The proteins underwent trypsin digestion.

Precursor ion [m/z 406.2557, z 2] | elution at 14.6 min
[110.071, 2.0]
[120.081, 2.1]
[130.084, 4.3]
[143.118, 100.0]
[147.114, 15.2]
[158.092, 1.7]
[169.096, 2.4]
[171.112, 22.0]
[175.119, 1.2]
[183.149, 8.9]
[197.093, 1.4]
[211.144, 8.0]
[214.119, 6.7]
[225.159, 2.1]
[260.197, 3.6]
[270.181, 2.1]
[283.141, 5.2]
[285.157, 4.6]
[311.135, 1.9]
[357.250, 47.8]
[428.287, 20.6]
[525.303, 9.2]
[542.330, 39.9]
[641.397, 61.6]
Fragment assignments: 143.12 = a2, 147.11 = y1, 169.10 = int AP, 171.11 = b2, 183.15 = int PI-CO, 211.14 = int PI, 214.12 = int VN, 260.20 = y2, 270.18 = b3, 283.14 = int NAP, 285.16 = int VNA, 357.25 = y3, 428.29 = y4, 525.30 = y5-NH3, 542.33 = y5, 641.40 = y6
Best candidate: GLVNAPIK
ID confidence: 99%
Other candidates: nothing close
Chemical formula: C37H66N10O10 | Theoretical neutral mass: 810.4963 Da | Precursor error: +0.6 ppm | Intensity explained: 95% | Backbone bonds with an ion: 6 of 7 | Neutral mass: 810.497 Da | Order taken from the database: G1-L2